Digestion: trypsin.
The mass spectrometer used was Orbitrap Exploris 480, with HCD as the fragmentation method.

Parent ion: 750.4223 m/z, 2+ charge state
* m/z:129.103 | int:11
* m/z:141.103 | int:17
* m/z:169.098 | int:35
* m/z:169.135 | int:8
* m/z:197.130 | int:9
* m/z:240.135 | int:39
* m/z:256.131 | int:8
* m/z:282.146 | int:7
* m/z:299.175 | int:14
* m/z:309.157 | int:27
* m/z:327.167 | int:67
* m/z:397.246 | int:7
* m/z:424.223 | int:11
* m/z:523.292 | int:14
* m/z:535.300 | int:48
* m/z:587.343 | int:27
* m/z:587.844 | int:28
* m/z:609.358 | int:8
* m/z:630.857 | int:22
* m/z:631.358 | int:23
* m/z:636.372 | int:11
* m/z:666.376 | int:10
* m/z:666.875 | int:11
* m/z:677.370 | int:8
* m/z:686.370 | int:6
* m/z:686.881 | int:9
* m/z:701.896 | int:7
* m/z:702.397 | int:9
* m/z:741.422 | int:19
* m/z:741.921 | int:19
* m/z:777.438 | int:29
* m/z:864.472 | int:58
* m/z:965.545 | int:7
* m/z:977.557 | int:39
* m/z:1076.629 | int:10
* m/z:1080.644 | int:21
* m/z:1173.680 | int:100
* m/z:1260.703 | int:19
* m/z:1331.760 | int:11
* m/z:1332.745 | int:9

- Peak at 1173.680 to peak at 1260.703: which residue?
  The spacing of 87.023 matches serine (S), whose residue mass is 87.032.

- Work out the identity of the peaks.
  y1-H2O 129.103
a2 141.103
b2 169.098
internal PV-CO 169.135
internal PV 197.130
b3 240.135
internal ASP 256.131
a4 299.175
b4-H2O 309.157
b4 327.167
internal SPVL 397.246
b5 424.223
b6 523.292
y5 535.300
y12 2+ 587.343
y12 2+ iso1 587.844
y13 2+ 630.857
y13 2+ iso1 631.358
b7 636.372
y14 2+ 666.376
y14 2+ iso1 666.875
b15 2+ 677.370
y15 2+ 701.896
y15 2+ iso1 702.397
precursor-H2O 2+ 741.422
precursor-H2O 2+ iso1 741.921
y8 777.438
y9 864.472
b11 965.545
y10 977.557
y11 1076.629
y12 1173.680
y13 1260.703
y14 1331.760

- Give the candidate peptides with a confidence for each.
  #1 PAASPVLSGGKPGPHK - 0.99

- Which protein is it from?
  Cysteine synthase (SAMN02745219_02664, A0A1M6JN86, Desulfofundulus thermosubterraneus), residues 204 to 219.

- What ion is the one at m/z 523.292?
  Identity of m/z 523.292: b6 - the first 6 residues (PAASPV), charge 1+.

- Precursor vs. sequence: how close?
  The m/z calculates to 750.4201, so the error is +3.0 ppm.

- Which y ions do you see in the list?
  y5, y8, y9, y10, y11, y12, y13, y14 and y15.